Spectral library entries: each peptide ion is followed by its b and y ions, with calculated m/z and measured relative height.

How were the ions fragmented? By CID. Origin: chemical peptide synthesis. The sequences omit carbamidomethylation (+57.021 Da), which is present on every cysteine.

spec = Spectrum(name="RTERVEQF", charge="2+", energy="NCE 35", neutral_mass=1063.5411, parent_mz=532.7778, peaks=[
    (166.086,5,"y1"),
    (258.156,5,"b2"),
    (272.154,16,"b4^2"),
    (294.145,3,"y2"),
    (321.688,8,"b5^2"),
    (386.209,100,"b6^2"),
    (387.199,24,"b3"),
    (404.203,3,"y6^2"),
    (450.238,74,"b7^2"),
    (454.727,8,"y7^2"),
    (678.357,24,"y5"),
    (807.400,5,"y6"),
    (908.447,18,"y7")
])

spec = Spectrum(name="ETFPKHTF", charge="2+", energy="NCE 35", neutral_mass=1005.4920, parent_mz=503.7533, peaks=[
    (166.086,44,"y1"),
    (231.098,3,"b2"),
    (267.134,32,"y2"),
    (370.690,5,"b6^2"),
    (378.166,10,"b3"),
    (388.708,2,"y6^2"),
    (404.193,3,"y3"),
    (421.214,45,"b7^2"),
    (439.232,3,"y7^2"),
    (475.219,16,"b4"),
    (629.341,4,"y5"),
    (740.373,57,"b6"),
    (776.409,3,"y6"),
    (841.420,100,"b7")
])

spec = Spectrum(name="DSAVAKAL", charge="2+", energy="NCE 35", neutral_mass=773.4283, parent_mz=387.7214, peaks=[
    (132.102,7,"y1"),
    (203.066,32,"b2"),
    (251.173,4,"y5^2"),
    (274.103,19,"b3"),
    (286.656,7,"b6^2"),
    (322.174,5,"b7^2"),
    (330.208,10,"y7^2"),
    (331.234,14,"y3"),
    (373.172,80,"b4"),
    (402.271,100,"y4"),
    (444.209,19,"b5"),
    (501.340,59,"y5"),
    (572.377,54,"y6"),
    (643.341,19,"b7")
])

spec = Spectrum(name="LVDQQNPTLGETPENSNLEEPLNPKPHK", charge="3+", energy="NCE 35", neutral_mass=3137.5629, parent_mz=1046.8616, peaks=[
    (328.187,1,"b3"),
    (381.224,3,"y3"),
    (456.245,2,"b4"),
    (465.780,5,"y8^2"),
    (530.301,2,"y9^2"),
    (584.304,6,"b5"),
    (594.822,1,"y10^2"),
    (606.372,6,"y5"),
    (651.364,1,"y11^2"),
    (698.347,11,"b6"),
    (720.415,3,"y6"),
    (751.902,2,"y13^2"),
    (795.400,1,"b7"),
    (808.923,2,"y14^2"),
    (833.499,2,"y7"),
    (873.444,1,"y15^2"),
    (896.447,4,"b8"),
    (921.971,22,"y16^2"),
    (930.552,11,"y8"),
    (972.495,23,"y17^2"),
    (1009.531,13,"b9"),
    (1037.016,2,"y18^2"),
    (1059.595,2,"y9"),
    (1065.527,45,"y19^2"),
    (1066.553,16,"b10"),
    (1122.069,10,"y20^2"),
    (1172.593,5,"y21^2"),
    (1188.637,3,"y10"),
    (1195.595,4,"b11"),
    (1221.119,100,"y22^2"),
    (1278.141,50,"y23^2"),
    (1296.643,4,"b12"),
    (1301.721,2,"y11"),
    (1342.170,9,"y24^2"),
    (1406.199,3,"y25^2"),
    (1463.713,10,"y26^2"),
    (1842.934,1,"y16")
])

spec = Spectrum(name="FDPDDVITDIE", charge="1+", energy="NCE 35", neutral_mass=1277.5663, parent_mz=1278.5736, peaks=[
    (477.219,1,"y4"),
    (590.303,3,"y5"),
    (689.372,13,"y6"),
    (802.362,28,"b7"),
    (804.399,5,"y7"),
    (903.409,11,"b8"),
    (919.425,2,"y8"),
    (1016.478,19,"y9"),
    (1018.436,29,"b9"),
    (1131.520,100,"b10")
])

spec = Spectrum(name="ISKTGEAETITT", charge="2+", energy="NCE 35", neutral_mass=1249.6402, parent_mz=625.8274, peaks=[
    (201.123,3,"b2"),
    (221.113,20,"y2"),
    (329.218,6,"b3"),
    (334.197,2,"y3"),
    (408.709,5,"b8^2"),
    (430.266,5,"b4"),
    (435.245,9,"y4"),
    (459.232,5,"b9^2"),
    (487.287,3,"b5"),
    (515.774,14,"b10^2"),
    (525.769,6,"y10^2"),
    (564.288,8,"y5"),
    (566.298,47,"b11^2"),
    (569.285,45,"y11^2"),
    (616.330,100,"b6"),
    (687.367,5,"b7"),
    (764.367,6,"y7"),
    (816.410,27,"b8"),
    (821.389,3,"y8"),
    (917.457,18,"b9"),
    (922.436,9,"y9"),
    (1030.542,62,"b10"),
    (1050.531,5,"y10"),
    (1131.589,3,"b11"),
    (1137.563,5,"y11")
])

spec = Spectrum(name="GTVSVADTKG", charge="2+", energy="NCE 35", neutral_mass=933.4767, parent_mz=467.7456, peaks=[
    (159.076,4,"b2"),
    (204.134,4,"y2"),
    (246.127,1,"y5^2"),
    (258.145,5,"b3"),
    (295.661,1,"y6^2"),
    (305.182,10,"y3"),
    (345.177,39,"b4"),
    (388.711,29,"y8^2"),
    (420.209,23,"y4"),
    (430.230,100,"b9^2"),
    (439.235,6,"y9^2"),
    (444.245,53,"b5"),
    (491.246,74,"y5"),
    (515.282,35,"b6"),
    (590.314,22,"y6"),
    (630.309,9,"b7"),
    (677.346,45,"y7"),
    (731.357,12,"b8"),
    (776.415,13,"y8")
])

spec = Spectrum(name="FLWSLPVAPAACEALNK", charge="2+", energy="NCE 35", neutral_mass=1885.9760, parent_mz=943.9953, peaks=[
    (447.239,1,"b3"),
    (534.271,2,"b4"),
    (620.821,2,"y12^2"),
    (647.355,14,"b5"),
    (734.350,1,"y6"),
    (813.919,7,"y15^2"),
    (843.476,2,"b7"),
    (914.513,6,"b8"),
    (973.477,19,"y9"),
    (1044.514,9,"y10"),
    (1143.583,2,"y11"),
    (1240.635,100,"y12"),
    (1353.719,2,"y13"),
    (1440.752,3,"y14")
])

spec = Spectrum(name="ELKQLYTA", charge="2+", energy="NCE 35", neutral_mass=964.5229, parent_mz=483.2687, peaks=[
    (191.103,100,"y2"),
    (243.134,8,"b2"),
    (354.166,77,"y3"),
    (371.229,3,"b3"),
    (388.221,3,"b6^2"),
    (418.747,3,"y7^2"),
    (438.745,85,"b7^2"),
    (467.250,8,"y4"),
    (595.309,36,"y5"),
    (612.372,26,"b5"),
    (723.404,31,"y6"),
    (775.435,49,"b6"),
    (836.488,5,"y7")
])

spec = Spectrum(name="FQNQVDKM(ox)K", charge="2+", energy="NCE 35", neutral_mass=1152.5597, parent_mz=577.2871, peaks=[
    (276.134,54,"b2"),
    (294.148,31,"y2"),
    (390.177,8,"b3"),
    (422.243,100,"y3"),
    (439.724,31,"y7^2"),
    (504.234,46,"b8^2"),
    (518.236,23,"b4"),
    (537.270,38,"y4"),
    (617.304,15,"b5"),
    (636.339,38,"y5"),
    (732.331,77,"b6"),
    (764.397,15,"y6"),
    (860.426,23,"b7"),
    (878.440,77,"y7"),
    (1007.461,15,"b8")
])

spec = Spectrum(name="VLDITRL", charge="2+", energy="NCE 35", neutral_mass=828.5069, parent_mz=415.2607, peaks=[
    (132.102,2,"y1"),
    (213.160,34,"b2"),
    (288.203,2,"y2"),
    (328.187,13,"b3"),
    (349.713,11,"b6^2"),
    (365.727,2,"y6^2"),
    (389.251,11,"y3"),
    (441.271,4,"b4"),
    (502.335,11,"y4"),
    (542.318,1,"b5"),
    (617.362,100,"y5"),
    (698.420,5,"b6"),
    (730.446,4,"y6")
])